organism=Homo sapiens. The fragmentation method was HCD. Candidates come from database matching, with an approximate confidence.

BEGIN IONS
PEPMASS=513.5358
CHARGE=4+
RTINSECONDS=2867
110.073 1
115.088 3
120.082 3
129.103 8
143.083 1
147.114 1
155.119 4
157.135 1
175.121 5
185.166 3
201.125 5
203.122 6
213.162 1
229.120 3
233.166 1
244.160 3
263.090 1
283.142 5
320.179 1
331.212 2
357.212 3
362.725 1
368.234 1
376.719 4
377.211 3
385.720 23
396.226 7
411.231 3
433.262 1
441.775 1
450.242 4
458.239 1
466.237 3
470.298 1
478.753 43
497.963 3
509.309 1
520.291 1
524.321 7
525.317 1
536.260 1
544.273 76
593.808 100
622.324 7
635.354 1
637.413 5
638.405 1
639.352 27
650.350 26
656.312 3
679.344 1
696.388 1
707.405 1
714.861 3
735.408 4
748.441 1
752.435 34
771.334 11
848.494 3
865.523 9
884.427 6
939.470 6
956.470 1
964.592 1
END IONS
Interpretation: DLKPANILVMGEGPERGRV - 0.99
PTMs: none | Formula: C88H151N27O27S | Mass error: +7.2 ppm | Intensity explained: 80% | Order taken from the database: D1-L2, P4-N6, G13-E15, G17-V19
Peak identities:
y3: 331.212
y4^2: 244.160
y7^2: 385.720
y8^2: 450.242
y9^2: 478.753
y10^2: 544.273
y11^2: 593.808
y12^2: 650.350
b2: 229.120
b3: 357.212
b6: 639.352
b6^2: 320.179
b7: 752.435
b7^2: 376.719
b8: 865.523
b8^2: 433.262
b9: 964.592
y6-NH3: 696.388
y9-NH3: 939.470
b6-NH3: 622.324
b7-NH3: 735.408
b8-NH3: 848.494
a2: 201.125
internal LV-CO: 185.166
internal LV: 213.162
internal PAN: 283.142
internal PANI: 396.226
internal PANIL: 509.309